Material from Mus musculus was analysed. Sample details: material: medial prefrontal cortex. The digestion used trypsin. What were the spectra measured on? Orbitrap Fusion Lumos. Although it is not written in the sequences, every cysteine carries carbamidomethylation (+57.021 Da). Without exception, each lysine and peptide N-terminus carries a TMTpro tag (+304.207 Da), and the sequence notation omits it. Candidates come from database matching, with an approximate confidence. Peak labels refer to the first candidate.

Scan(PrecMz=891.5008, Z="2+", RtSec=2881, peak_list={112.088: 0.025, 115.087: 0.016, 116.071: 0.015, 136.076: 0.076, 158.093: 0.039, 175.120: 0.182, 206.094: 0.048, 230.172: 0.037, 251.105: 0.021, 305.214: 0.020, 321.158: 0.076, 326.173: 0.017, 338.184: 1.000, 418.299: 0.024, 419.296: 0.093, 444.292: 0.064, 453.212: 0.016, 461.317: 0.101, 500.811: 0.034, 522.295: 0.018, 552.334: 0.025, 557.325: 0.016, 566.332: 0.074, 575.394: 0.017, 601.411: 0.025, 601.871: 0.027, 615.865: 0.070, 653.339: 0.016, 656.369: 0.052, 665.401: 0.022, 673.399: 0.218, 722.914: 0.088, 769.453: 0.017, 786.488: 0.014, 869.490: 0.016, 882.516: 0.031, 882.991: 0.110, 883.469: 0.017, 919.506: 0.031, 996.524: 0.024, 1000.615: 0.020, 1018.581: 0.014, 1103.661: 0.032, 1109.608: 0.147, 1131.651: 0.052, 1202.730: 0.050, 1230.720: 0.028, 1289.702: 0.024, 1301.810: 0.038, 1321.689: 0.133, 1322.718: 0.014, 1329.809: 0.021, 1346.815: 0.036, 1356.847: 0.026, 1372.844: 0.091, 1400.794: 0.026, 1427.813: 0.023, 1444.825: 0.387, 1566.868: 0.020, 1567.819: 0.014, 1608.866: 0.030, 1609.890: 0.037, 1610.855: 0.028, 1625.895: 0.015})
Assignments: 112.088 imm R-NH3; 136.076 imm Y; 158.093 y1-NH3; 175.120 y1; 305.214 whole tag; 321.158 y2-NH3; 326.173 PDL internal; 338.184 y2; 453.212 y3; 461.317 b1; 500.811 b6²⁺; 557.325 b7-H2O²⁺; 566.332 b7²⁺; 615.865 b8²⁺; 656.369 b3-NH3; 665.401 b9²⁺; 673.399 b3; 722.914 b10²⁺; 769.453 b4-NH3; 786.488 b4; 882.991 precursor-NH3²⁺; 996.524 y8; 1000.615 b6; 1103.661 a7; 1109.608 y9; 1131.651 b7; 1202.730 a8; 1230.720 b8; 1321.689 y11; 1444.825 b10
Best hit: RPDLLTMVVDYR
Confidence: 99%
Runners-up: nothing close
PTMs: only the fixed ones | Chemical formula: C73[13C]7H133N19[15N]2O22S | Mass error: +2.3 ppm | Explained intensity: 76% | Bond coverage: 9 of 11 | Measured neutral mass: 1780.987 Da | Stretches of unproven order: P2-D3, L5-T6